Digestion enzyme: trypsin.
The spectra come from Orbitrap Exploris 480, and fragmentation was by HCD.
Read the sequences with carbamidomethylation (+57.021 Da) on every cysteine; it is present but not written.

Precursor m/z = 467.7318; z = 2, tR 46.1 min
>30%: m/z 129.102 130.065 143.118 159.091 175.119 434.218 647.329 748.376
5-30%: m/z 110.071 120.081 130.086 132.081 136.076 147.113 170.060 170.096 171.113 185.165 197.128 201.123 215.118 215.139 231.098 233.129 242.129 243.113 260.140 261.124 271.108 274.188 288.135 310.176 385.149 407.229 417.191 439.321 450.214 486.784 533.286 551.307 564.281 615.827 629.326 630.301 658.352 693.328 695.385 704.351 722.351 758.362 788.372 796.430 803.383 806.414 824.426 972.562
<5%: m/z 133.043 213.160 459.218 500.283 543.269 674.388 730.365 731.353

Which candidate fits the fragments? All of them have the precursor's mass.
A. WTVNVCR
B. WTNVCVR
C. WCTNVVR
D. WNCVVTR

B. Totals of matched b and y ions: 5 for A, 7 for B, 3 for C and 2 for D.

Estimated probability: 99%
Assignments: imm(W) 159.091 | y6 748.376 | y5 647.329 | y1 175.119 | y3 434.218 | y4 533.286 | y2 274.188 | y5-NH3 630.301 | y3-NH3 417.191 | a2 260.140 | b3-NH3 385.149 | b2 288.135 | parent-NH3^2 459.218 | y6-NH3 731.353 | imm(C(cam)) 133.043 | y6-H2O 730.365